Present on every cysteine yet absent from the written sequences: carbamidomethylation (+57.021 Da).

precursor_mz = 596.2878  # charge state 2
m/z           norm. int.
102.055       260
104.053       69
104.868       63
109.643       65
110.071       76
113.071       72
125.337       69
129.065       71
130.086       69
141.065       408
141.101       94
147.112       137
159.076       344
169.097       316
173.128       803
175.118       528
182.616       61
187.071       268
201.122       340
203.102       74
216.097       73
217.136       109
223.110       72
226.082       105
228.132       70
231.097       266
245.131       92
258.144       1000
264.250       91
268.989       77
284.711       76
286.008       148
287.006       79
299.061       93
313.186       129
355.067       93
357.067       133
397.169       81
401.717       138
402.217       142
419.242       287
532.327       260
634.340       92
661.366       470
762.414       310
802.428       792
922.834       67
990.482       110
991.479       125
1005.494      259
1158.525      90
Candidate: GENETELMIR
Certainty: 99%
Other candidates: none found
Formula: C48H82N14O19S
Bond coverage: 6 of 9
Species: Brugia malayi
Fragment ions: 175.118 = y1 +R, 419.242 = y3 +MI, 532.327 = y4 +L, 661.366 = y5 +E, 762.414 = y6 +T, 1005.494 = y8 +NE, 187.071 = b2 +GE, 402.217 = y3-NH3, 159.076 = a2, 102.055 = Imm-E, 104.053 = Imm-M

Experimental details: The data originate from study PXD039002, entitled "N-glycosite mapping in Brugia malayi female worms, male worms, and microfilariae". organism=Brugia malayi. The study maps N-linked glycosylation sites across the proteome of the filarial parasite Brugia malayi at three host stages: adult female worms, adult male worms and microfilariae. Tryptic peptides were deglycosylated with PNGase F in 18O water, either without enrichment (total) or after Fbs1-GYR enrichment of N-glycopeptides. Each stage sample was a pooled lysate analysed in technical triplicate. The sample: material: whole worms; time: adult female; treatment: PNGase F deglycosylation in 18O water; extract: total tryptic peptides (no enrichment). Digestion: trypsin. Setup: Q Exactive, HCD.